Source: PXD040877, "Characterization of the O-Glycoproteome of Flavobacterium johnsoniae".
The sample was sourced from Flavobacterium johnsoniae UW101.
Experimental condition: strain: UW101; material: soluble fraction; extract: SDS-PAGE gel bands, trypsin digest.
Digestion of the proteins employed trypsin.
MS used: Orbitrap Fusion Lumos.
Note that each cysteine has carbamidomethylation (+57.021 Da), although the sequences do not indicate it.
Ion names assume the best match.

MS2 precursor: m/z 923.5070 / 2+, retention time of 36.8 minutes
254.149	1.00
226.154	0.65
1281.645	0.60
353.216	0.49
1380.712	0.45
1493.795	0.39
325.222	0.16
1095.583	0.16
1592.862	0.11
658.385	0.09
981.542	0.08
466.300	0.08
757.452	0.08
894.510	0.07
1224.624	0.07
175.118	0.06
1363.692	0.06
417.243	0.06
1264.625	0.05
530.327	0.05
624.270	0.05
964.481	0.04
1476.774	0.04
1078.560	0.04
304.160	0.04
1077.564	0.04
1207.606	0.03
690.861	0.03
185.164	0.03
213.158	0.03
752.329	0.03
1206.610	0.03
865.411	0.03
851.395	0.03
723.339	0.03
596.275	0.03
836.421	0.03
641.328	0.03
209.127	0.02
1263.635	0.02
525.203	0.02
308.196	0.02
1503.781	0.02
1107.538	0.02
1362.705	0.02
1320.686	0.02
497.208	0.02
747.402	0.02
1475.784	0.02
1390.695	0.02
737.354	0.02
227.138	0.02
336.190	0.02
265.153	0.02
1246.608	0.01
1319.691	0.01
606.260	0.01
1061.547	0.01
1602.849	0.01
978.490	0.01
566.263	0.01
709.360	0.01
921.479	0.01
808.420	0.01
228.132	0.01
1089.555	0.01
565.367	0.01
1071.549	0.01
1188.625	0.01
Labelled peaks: y1 +R = 175.12; y2 +E = 304.16; y3 +I = 417.24; y4 +I = 530.33; y5 +Q = 658.39; y6 +V = 757.45; y7 +H = 894.51; y8 +S = 981.54; y9 +N = 1095.58; y10 +E = 1224.62; y11 +G = 1281.65; y11++ = 641.33; y12 +V = 1380.71; y12++ = 690.86; y13 +I = 1493.80; y13++ = 747.40; y14 +V = 1592.86; b2 +[Delta:H(2)C(2)]-NL = 254.15; b3 +V = 353.22; b4 +I = 466.30; b5 +V = 565.37; b10 = 1089.56; b11 +V = 1188.63; y9-H2O = 1077.56; y9-NH3 = 1078.56; y10-H2O = 1206.61; y10-NH3 = 1207.61; y11-H2O = 1263.64; y11-NH3 = 1264.63; y12-H2O = 1362.71; y12-NH3 = 1363.69; y13-H2O = 1475.78; y13-NH3 = 1476.77; b3-NH3 = 336.19; b10-H2O = 1071.55; a2 = 226.15; a3 = 325.22; int LV-CO = 185.16; int LV = 213.16; int VQ = 228.13
Peptide: [Delta:H(2)C(2)]-NLVIVGENSHVQIIER
Estimated probability: 0.90
Modifications: an acetaldehyde adduct on the N-terminus
Calculated monoisotopic mass: 1845.0108 Da
Precursor mass error: -6.2 ppm
Matched intensity: 90%
Cleavages seen: 14 of 15
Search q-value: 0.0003
Protein's organism: Flavobacterium johnsoniae